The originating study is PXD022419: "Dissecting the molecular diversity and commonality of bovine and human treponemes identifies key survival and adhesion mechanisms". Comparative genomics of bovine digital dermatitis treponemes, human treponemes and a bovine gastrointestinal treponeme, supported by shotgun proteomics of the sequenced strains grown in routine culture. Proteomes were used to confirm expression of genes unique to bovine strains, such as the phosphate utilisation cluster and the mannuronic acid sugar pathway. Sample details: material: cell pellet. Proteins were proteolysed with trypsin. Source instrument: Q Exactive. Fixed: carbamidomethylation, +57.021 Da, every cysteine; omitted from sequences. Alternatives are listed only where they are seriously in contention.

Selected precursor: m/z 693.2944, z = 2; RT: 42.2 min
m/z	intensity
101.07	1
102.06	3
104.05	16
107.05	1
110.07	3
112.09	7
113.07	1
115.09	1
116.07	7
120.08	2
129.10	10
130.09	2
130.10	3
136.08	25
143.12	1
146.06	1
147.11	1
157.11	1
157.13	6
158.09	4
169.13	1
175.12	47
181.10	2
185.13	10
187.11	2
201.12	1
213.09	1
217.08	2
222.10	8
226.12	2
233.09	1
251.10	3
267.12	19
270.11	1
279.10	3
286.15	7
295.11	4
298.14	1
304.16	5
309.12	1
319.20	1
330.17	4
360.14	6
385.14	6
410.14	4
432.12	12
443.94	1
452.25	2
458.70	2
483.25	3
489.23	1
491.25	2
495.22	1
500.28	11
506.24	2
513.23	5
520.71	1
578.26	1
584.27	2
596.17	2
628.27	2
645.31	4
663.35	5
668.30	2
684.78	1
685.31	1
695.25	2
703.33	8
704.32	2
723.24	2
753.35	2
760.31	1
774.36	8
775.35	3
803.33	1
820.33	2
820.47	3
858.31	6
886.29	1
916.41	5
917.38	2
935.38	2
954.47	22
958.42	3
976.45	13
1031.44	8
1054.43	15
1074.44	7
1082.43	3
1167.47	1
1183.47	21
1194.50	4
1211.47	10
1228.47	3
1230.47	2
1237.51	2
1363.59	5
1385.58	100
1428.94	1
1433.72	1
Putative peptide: MYDYQYPVER with a sodium ion in place of a proton (+21.982 Da) (unlocalised)
Probability: 90%
Peak identities: 101.07 [Imm-Q], 102.06 [Imm-E], 104.05 [Imm-M], 112.09 [Imm-R-NH3], 136.08 [Imm-Y], 157.11 [y1-H2O], 158.09 [y1-NH3], 175.12 [y1], 267.12 [a2], 286.15 [y2-H2O], 295.11 [b2], 304.16 [y2], 432.12 [b3], 483.25 [y4-NH3], 500.28 [y4], 663.35 [y5], 684.78 [precursor-NH3^2], 695.25 [a5], 723.24 [b5], 954.47 [y7], 1054.43 [a8], 1074.44 [y8-NH3], 1082.43 [b8], 1183.47 [a9], 1211.47 [b9], 1237.51 [y9-NH3], 1385.58 [precursor]